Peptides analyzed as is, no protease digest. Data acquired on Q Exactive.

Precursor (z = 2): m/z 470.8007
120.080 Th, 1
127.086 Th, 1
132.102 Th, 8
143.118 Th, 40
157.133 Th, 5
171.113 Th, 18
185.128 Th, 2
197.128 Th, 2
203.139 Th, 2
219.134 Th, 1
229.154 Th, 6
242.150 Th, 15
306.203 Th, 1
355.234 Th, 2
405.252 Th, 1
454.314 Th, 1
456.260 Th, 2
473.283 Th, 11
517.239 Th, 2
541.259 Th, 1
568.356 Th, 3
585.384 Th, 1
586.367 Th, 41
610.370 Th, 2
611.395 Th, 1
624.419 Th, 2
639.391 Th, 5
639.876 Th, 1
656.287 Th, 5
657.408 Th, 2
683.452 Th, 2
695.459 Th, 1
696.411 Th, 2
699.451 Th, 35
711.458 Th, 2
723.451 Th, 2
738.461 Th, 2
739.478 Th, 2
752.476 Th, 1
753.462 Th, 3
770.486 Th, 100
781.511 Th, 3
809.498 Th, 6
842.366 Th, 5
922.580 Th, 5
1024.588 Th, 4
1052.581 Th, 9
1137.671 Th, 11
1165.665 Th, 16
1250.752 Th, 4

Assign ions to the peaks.
770.486 → y7
586.367 → y5
143.118 → a2
699.451 → y6
171.113 → b2
242.150 → b3
473.283 → y4
132.102 → y1
809.498 → b8
753.462 → y7-NH3
185.128 → y2-H2O
738.461 → b7
355.234 → b4
203.139 → y2
456.260 → y4-NH3
624.419 → b6
454.314 → internal ALLR
405.252 → b8++

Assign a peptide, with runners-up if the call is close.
{"GIALLRNAL": "very high"}